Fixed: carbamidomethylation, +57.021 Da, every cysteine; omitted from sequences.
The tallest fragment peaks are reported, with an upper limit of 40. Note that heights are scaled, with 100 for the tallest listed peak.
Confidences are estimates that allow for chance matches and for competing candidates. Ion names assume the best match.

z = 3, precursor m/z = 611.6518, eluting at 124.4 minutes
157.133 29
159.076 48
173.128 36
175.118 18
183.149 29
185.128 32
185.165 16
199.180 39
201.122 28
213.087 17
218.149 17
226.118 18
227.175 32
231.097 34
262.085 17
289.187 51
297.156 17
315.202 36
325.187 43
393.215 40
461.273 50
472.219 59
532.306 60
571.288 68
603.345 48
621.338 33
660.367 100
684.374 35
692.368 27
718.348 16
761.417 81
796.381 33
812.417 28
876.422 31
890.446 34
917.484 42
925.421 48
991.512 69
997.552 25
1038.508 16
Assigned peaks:
| m/z | ion |
|---|---|
| 218.149 | y2 +AK |
| 289.187 | y3 +A |
| 461.273 | y5 +TA |
| 532.306 | y6 +A |
| 603.345 | y7 +A |
| 660.367 | y8 +G |
| 761.417 | y9 +T |
| 890.446 | y10 +E |
| 991.512 | y11 +T |
| 159.076 | b2 +SA |
| 201.122 | y2-NH3 |
| 325.187 | internal PLN |
| 472.219 | internal PLNM[Oxidation] |
| 571.288 | internal PLNM[Oxidation]V |
| 684.374 | internal PLNM[Oxidation]VI |
Match: SAPLNM[Oxidation]VITETGAATAAAK
Certainty: 99%
Molecular formula: C77H133N21O28S | Theoretical neutral mass: 1831.9350 Da | Precursor mass error: -0.8 ppm | Intensity explained: 53% | Backbone bonds with an ion: 10 of 18 | Organism: Pseudomonas aeruginosa | Order taken from the database: S1-A2, P3-I8, T15-A16, A18-K19

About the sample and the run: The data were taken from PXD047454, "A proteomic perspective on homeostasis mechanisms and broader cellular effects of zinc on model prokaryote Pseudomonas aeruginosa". The sample material stems from Pseudomonas aeruginosa PAO1. Digestion was done with trypsin. Instrument | Q Exactive.